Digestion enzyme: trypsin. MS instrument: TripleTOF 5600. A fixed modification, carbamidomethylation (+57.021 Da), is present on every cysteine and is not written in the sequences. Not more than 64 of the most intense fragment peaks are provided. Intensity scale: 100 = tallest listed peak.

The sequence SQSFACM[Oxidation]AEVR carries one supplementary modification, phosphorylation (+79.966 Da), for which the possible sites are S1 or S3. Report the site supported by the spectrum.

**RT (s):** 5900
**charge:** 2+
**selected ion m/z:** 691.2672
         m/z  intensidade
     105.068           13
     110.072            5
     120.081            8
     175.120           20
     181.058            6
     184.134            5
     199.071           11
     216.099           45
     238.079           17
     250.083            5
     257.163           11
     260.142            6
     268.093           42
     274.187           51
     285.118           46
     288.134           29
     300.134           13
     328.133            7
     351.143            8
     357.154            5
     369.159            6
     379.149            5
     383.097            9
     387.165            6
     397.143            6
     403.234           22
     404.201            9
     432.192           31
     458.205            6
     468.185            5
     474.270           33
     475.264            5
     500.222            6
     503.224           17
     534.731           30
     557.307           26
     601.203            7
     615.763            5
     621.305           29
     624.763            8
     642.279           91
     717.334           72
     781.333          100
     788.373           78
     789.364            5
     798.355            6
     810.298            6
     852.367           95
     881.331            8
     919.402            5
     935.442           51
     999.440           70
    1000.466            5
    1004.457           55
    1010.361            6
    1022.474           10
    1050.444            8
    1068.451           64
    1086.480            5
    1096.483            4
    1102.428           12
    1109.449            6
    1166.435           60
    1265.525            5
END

The evidence from b2 at 216.099 and y9 at 1166.435 fits S3 and not S1. Answer: S3 (SQS[Phospho]FACM[Oxidation]AEVR).

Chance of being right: 98%
Identified fragments: 120.08: F immonium, 175.12: y1, 199.07: b2-NH3, 216.10: b2, 257.16: y2-NH3, 274.19: y2, 285.12: b3-H3PO4, 383.10: b3, 403.23: y3, 432.19: b4-H3PO4, 474.27: y4, 500.22: y8^2, 503.22: b5-H3PO4, 534.73: y9-H3PO4^2, 557.31: y5-CH4SO, 601.20: b5, 621.31: y5, 642.28: parent-H3PO4^2, 717.33: y6-CH4SO, 781.33: y6, 788.37: y7-CH4SO, 810.30: b7-H3PO4, 852.37: y7, 881.33: b8-H3PO4, 935.44: y8-CH4SO, 999.44: y8, 1010.36: b9-H3PO4, 1068.45: y9-H3PO4, 1109.45: b10-H3PO4, 1166.44: y9